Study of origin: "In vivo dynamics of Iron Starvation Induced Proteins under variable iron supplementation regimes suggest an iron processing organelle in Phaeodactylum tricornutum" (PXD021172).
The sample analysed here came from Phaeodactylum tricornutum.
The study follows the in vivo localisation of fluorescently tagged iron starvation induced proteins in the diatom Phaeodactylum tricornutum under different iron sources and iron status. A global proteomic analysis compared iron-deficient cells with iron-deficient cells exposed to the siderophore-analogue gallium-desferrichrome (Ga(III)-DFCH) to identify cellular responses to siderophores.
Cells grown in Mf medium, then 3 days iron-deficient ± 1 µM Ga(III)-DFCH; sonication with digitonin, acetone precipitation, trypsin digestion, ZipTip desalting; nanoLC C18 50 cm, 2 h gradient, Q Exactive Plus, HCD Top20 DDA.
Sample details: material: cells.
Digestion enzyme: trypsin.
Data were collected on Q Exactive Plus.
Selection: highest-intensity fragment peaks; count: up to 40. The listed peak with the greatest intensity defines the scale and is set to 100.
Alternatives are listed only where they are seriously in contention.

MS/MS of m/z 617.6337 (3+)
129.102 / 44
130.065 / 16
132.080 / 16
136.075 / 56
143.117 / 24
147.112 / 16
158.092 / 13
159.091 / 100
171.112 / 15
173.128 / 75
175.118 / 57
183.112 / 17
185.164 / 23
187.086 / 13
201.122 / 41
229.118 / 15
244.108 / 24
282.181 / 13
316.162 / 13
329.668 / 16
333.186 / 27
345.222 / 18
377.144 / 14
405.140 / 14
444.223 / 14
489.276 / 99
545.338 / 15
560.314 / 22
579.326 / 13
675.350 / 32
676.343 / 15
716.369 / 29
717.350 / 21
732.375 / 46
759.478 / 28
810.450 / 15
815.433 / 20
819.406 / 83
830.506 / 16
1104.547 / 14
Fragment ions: 175.118 [y1 +R] | 333.186 [y3 +SA] | 489.276 [y5 +GV] | 675.350 [y6 +W] | 732.375 [y7 +G] | 819.406 [y8 +S] | 1104.547 [y11 +GDI] | 201.122 [b2 +SI] | 444.223 [b4 +WG] | 158.092 [y1-NH3] | 316.162 [y3-NH3] | 329.668 [y6-NH3++] | 183.112 [b2-H2O] | 173.128 [a2] | 229.118 [internal DI] | 244.108 [internal WG] | 159.091 [W immonium]
Best match: SIWGMATGDISGWGVSAR [0.99]
Calculated monoisotopic mass: 1849.8781 Da
Mass error: +0.6 ppm
Matched intensity: 59%
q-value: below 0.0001
Protein's organism: Phaeodactylum tricornutum
Neutral mass: 1849.879 Da
Stretches of unproven order: S1-I2, W3-G4, M5-T7, G8-I10, G14-V15, S16-A17